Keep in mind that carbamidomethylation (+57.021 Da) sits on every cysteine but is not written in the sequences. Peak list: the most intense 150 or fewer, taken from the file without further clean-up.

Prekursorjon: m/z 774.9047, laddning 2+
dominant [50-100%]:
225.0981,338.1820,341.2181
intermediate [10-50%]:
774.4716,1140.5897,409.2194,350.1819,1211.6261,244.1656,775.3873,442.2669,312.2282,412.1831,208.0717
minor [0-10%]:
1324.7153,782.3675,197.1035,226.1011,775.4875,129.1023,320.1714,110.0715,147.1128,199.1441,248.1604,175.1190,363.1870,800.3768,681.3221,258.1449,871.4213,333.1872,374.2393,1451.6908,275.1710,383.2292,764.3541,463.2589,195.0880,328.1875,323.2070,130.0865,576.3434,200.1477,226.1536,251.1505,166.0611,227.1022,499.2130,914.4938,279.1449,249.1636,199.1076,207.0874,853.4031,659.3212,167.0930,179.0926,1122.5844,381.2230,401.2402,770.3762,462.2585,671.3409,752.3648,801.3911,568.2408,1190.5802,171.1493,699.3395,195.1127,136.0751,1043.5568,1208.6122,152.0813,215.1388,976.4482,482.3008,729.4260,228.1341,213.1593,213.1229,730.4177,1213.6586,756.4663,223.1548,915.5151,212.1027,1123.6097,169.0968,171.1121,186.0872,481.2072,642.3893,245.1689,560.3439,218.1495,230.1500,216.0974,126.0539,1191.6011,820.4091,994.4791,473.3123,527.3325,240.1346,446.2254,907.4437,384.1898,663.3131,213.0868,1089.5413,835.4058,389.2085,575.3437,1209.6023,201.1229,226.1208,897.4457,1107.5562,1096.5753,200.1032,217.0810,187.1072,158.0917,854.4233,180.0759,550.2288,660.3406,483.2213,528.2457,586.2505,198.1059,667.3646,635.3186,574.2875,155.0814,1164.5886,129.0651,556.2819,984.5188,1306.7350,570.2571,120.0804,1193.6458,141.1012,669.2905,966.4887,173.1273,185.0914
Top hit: SHLAPEGQSSITPPK
Chance of being right: 99%
Chemical formula: C67H109N19O23
Explained intensity: 61%
Measured neutral mass: 1547.795 Da
Order not shown by the fragments: S1-H2, P5-E6, G7-I11
Assignments:
| m/z | ion |
|---|---|
| 225.0981 | b2+ |
| 338.1820 | b3+ |
| 341.2181 | y3+ |
| 1140.5897 | y11+ |
| 409.2194 | b4+ |
| 1211.6261 | y12+ |
| 244.1656 | y2+ |
| 442.2669 | y4+ |
| 412.1831 | PEGQ internal |
| 1324.7153 | y13+ |
| 197.1035 | a2+ |
| 226.1011 | b2+ isotope |
| 129.1023 | y1-H2O+ |
| 320.1714 | b3-H2O+ |
| 110.0715 | imm H |
| 147.1128 | y1+ |
| 323.2070 | y3-H2O+ |
| 130.0865 | y1-NH3+ |
| 226.1536 | y2-H2O+ |
| 251.1505 | HL internal |
| 227.1022 | PE internal |
| 499.2130 | PEGQS internal |
| 914.4938 | y9+ |
| 199.1076 | TP internal |
| 207.0874 | b2-H2O+ |
| 1122.5844 | y11-H2O+ |
| 381.2230 | a4+ |
| 1190.5802 | b12-H2O+ |
| 195.1127 | PP internal |
| 215.1388 | IT internal |
| 976.4482 | b10-H2O+ |
| 223.1548 | HL-CO internal |
| 169.0968 | AP internal |
| 171.1121 | TP-CO internal |
| 186.0872 | GQ internal |
| 245.1689 | y2+ isotope |
| 216.0974 | QS internal |
| 1089.5413 | b11-H2O+ |
| 201.1229 | SI internal |
| 158.0917 | GQ-CO internal |
| 586.2505 | PEGQSS internal |
| 198.1059 | a2+ isotope |
| 635.3186 | b6+ |
| 141.1012 | AP-CO internal |
| 173.1273 | SI-CO internal |

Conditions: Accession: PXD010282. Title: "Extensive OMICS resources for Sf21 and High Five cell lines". Species listed for the study: Spodoptera frugiperda and Trichoplusia ni. Sample conditions: strain: Sf21; material: cells; extract: tryptic peptides, high pH reversed-phase prefractionated; method: MaxQuant Andromeda peak list, HCD FTMS. The protease used was trypsin. Note that fragments of known charge are reported as if singly charged.